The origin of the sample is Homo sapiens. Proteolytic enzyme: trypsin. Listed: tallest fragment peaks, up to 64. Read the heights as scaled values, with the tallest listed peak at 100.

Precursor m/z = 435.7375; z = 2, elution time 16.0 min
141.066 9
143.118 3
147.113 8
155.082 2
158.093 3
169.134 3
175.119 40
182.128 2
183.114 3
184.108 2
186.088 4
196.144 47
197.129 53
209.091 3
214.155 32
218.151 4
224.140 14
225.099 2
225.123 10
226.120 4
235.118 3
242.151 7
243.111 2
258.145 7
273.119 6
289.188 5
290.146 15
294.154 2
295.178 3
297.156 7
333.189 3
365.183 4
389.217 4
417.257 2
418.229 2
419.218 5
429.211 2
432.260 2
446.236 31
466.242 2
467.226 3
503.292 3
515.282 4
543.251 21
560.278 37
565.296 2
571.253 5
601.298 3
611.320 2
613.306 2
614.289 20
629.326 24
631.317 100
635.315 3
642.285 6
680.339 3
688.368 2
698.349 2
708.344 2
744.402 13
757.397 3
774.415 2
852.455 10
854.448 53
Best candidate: QLGGPEAAK (confident)
Mods: none
Chemical formula: C37H63N11O13
Backbone bonds with an ion: 6 of 8
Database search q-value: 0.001
Precursor neutral mass: 869.460 Da
Assigned peaks:
147.11	y1
214.16	a2
218.15	y2
224.14	b2-H2O
225.12	b2-NH3
242.15	b2
258.15	y5++
289.19	y3
418.23	y4
515.28	y5
611.32	y7-H2O
629.33	y7
635.32	b7-H2O